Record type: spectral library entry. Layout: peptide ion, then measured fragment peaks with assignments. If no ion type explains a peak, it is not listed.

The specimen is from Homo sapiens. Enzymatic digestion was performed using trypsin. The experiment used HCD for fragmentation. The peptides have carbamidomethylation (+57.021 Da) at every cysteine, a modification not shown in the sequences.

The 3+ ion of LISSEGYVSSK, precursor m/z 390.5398
129.102: 22 y1-H2O
130.086: 13 y1-NH3
136.076: 100 imm(Y)
147.076: 12 SS-CO internal
147.113: 25 y1
157.061: 6 SS-H2O internal
173.129: 4 IS-CO internal
175.072: 7 SS internal
189.087: 3 SE-CO internal
193.097: 10 GY-CO internal
199.181: 26 a2
201.124: 4 IS internal
216.136: 6 y2-H2O
217.082: 3 SE internal
221.094: 4 GY internal
227.174: 10 b2
234.145: 26 y2
274.104: 4 SEG internal
303.170: 3 y3-H2O
314.208: 3 b3
321.177: 46 y3
361.137: 3 SSEG internal
383.228: 3 b4-H2O
402.237: 4 y4-H2O
420.246: 26 y4
640.332: 7 y6
Match probability: 0.99

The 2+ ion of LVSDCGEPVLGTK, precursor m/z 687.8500
129.102: 24 y1-H2O
133.043: 20 imm(C(cam))
147.112: 13 y1
185.164: 100 a2
213.160: 23 b2
305.183: 16 y3
347.103: 13 CGE internal
418.266: 20 y4
614.388: 52 y6
800.447: 28 y8
960.478: 14 y9
1162.541: 43 y11
Match probability: 0.99

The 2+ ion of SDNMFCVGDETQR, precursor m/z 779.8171
120.081: 27 imm(F)
175.119: 21 y1
203.067: 9 b2
246.091: 15 NM internal
289.117: 9 a3
317.109: 60 b3
404.227: 13 y3
533.269: 28 y4
705.316: 99 y6
804.384: 48 y7
964.417: 100 y8
1111.490: 80 y9
1242.522: 16 y10
Match probability: 0.99

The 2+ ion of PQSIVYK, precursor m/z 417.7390
129.102: 85 y1-H2O
130.086: 72 y1-NH3
136.075: 95 imm(Y)
147.113: 100 y1
173.128: 21 SI-CO internal
198.123: 24 a2
201.123: 32 SI internal
216.098: 13 QS internal
226.119: 54 b2
292.166: 11 y2-H2O
295.141: 17 b3-H2O
296.123: 15 b3-NH3
300.192: 18 SIV internal
310.176: 84 y2
311.173: 24 QSI-H2O internal
313.150: 45 b3
329.181: 20 QSI internal
398.241: 13 a4
408.222: 25 b4-H2O
409.249: 25 y3
426.235: 34 b4
609.359: 29 y5
720.397: 18 y6-NH3
737.416: 21 y6
Match probability: 0.99